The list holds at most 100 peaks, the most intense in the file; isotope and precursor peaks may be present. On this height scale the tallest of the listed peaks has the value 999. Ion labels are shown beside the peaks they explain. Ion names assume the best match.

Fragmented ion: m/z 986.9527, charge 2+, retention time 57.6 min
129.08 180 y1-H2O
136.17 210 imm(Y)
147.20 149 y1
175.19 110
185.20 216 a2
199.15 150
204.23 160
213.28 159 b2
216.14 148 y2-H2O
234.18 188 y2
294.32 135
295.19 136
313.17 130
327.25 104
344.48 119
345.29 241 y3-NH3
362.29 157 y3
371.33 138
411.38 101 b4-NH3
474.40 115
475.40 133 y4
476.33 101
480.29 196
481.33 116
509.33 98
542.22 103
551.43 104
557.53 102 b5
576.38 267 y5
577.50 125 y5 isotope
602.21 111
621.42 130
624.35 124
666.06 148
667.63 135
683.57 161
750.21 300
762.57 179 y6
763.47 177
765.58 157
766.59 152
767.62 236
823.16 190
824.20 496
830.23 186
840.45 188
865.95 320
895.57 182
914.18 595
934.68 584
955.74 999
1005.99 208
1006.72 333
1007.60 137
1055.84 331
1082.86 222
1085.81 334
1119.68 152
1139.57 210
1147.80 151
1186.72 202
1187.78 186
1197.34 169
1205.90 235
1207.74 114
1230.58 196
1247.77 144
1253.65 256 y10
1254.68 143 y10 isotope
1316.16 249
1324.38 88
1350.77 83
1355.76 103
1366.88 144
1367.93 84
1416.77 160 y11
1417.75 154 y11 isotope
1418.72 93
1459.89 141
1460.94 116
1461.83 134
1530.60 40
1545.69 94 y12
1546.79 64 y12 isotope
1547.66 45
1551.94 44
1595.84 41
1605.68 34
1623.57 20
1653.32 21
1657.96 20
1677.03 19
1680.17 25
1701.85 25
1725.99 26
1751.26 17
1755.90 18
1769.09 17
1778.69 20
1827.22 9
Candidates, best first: {"VLSQEYDDC(+57.02)TWTLQSK": 0.99}
PTMs: carbamidomethylation on C9; Mass error: +1.2 ppm; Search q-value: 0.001; Species: Arabidopsis thaliana

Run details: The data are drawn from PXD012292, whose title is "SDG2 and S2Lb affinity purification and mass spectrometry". The sample material stems from Arabidopsis thaliana. Recorded for this sample: material: seedlings; time: 10 days old. The proteins were cleaved with trypsin. Run on Orbitrap Fusion. Fragment masses are of low resolution, good to about 0.5 m/z.